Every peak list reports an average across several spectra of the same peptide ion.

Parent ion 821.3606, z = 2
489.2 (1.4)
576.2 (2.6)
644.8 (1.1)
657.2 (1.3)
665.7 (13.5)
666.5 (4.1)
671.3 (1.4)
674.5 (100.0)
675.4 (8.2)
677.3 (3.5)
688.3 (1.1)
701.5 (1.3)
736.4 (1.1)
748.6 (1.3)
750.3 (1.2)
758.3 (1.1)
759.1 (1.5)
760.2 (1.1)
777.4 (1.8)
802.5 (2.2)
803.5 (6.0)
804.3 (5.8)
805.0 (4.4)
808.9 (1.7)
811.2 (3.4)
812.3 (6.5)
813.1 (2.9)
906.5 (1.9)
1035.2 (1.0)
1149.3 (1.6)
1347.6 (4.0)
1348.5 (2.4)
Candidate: FFPTNENDTSNNNK (0.99)
Elemental formula: C69H100N20O27 | Monoisotopic mass: 1640.7067 Da | Share of listed intensity explained: 70%
Identified fragments: 489.2 y4, 576.2 y5, 665.7 y12-H2O++ or y12-NH3++, 674.5 y12++, 677.3 y6, 812.3 precursor-H2O++, 1347.6 y12, 1348.5 y12 iso1

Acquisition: Source organism: Plasmodium falciparum. MS/MS fragmentation: CID. Expect fragment mass errors of up to 0.5 m/z.